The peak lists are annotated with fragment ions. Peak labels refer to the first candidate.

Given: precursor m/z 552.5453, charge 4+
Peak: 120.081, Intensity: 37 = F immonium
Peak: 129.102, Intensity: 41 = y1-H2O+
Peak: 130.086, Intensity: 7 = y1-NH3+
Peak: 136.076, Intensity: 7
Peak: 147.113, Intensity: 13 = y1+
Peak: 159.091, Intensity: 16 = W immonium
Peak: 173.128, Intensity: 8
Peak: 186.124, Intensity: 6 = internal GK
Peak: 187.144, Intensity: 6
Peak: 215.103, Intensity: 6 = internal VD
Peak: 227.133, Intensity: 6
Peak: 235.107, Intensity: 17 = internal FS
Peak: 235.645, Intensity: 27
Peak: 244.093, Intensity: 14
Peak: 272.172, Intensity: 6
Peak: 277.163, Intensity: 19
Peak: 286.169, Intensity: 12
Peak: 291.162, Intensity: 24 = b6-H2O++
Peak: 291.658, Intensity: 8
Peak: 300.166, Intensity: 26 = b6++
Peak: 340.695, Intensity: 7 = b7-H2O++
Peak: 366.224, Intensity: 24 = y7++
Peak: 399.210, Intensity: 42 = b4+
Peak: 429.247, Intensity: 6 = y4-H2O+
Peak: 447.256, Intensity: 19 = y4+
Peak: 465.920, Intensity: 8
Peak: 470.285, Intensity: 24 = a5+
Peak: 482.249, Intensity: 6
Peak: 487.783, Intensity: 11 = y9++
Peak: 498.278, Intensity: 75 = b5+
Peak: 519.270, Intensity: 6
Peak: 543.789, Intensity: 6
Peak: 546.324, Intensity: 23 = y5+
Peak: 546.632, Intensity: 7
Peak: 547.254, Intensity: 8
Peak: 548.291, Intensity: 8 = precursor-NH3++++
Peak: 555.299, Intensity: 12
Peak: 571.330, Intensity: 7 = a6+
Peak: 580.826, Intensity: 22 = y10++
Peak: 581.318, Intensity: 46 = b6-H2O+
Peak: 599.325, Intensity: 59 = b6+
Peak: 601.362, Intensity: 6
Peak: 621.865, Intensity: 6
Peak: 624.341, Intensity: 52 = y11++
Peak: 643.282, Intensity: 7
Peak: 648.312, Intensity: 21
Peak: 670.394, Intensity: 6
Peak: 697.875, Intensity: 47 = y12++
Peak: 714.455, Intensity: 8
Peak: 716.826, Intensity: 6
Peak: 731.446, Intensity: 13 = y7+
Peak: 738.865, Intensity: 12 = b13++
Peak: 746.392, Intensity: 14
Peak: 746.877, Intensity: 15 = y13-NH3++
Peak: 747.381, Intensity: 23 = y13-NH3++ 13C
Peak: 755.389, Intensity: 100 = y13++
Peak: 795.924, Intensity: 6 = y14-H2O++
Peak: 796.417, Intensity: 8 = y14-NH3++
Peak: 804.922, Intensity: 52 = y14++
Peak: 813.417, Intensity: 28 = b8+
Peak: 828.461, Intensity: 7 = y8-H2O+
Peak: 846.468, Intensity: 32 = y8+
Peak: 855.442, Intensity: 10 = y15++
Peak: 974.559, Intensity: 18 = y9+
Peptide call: ARGNVTVDFSWKDGKVSNVK
P(correct): 99%
Modifications: none | Calculated mass: 2206.1495 Da | Precursor mass error: +1.2 ppm | Matched intensity: 80% | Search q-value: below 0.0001 | Protein match: Glycosyl hydrolase (Amuc_1120, B2UR61) | Protein positions: 740-759 | Precursor neutral mass: 2206.152 Da

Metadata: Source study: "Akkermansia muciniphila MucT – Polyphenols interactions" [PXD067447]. Organism: Akkermansia muciniphila ATCC BAA-835. Experimental condition: strain: MucT (ATCC BAA-835); material: cells; medium: basal medium; treatment: vehicle control; time: 12 h. Digested with trypsin. Instrument: Orbitrap Exploris 480 (fragmentation by HCD).